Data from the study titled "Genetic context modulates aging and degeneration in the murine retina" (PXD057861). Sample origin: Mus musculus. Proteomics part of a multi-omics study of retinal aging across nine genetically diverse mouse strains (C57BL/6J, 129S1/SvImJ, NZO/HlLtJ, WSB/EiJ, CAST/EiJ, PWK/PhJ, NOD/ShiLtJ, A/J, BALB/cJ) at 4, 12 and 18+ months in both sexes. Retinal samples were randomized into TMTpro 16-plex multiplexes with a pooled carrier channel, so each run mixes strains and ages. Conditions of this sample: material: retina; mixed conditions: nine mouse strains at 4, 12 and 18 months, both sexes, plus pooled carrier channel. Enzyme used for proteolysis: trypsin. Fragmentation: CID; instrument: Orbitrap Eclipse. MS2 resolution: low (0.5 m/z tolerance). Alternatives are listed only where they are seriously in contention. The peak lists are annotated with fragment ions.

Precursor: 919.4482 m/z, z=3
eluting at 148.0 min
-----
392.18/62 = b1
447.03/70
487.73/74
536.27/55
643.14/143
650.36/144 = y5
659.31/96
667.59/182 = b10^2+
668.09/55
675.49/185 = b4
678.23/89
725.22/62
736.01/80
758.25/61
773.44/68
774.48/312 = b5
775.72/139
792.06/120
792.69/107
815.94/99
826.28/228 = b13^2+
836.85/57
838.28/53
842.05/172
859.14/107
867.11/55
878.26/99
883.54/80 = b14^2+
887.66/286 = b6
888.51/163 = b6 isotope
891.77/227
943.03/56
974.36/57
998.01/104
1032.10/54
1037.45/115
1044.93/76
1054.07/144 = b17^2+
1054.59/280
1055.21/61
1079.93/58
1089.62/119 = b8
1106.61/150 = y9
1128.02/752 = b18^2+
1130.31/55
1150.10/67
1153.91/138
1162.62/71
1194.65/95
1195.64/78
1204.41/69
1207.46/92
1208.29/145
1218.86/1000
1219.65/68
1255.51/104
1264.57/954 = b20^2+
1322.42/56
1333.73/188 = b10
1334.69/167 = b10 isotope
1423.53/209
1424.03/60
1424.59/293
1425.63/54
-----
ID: (+304.21)-SPSVVISDDEPGYDLDLFC(+57.02)IPN (90%)
Modified residues: a TMTpro tag on the N-terminus and carbamidomethylation on C19; Share of listed intensity explained: 42%; Backbone bonds with an ion: 11 of 21; Organism: Mus musculus; Peptide ends: one end was not made by the enzyme